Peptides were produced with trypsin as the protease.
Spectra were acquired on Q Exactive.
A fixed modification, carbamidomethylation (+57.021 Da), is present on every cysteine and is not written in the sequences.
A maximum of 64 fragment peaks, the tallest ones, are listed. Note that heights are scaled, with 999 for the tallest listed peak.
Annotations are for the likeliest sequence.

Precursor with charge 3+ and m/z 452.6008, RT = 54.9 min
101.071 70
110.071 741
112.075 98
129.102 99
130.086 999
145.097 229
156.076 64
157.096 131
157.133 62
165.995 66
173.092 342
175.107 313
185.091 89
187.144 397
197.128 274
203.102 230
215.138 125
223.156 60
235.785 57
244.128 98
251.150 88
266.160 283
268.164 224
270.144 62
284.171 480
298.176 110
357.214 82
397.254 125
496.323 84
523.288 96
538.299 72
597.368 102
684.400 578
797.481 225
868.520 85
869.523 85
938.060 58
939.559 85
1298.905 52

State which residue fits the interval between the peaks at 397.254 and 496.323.
The separation is 99.069, consistent with valine (V) at residue mass 99.068.

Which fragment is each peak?
y2 +HK at 284.171, y3 +L at 397.254, y4 +V at 496.323, y5 +T at 597.368, y6 +S at 684.400, y7 +I at 797.481, y8 +A at 868.520, y9 +A at 939.559, b2 +TT at 203.102, y1-H2O at 129.102, y1-NH3 at 130.086, y2-H2O at 266.160, b2-H2O at 185.091, b3-H2O at 298.176, a2 at 175.107, internal TA-CO at 145.097, internal TA at 173.092, internal TL-CO at 187.144, internal TL-H2O at 197.128, internal TL at 215.138, internal LH-CO at 223.156, internal TAA at 244.128, internal LH at 251.150, internal LTAA at 357.214, imm(H) at 110.071, y8 isotope at 869.523

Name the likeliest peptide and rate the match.
TTLTAAISTVLHK
Est. probability: 99%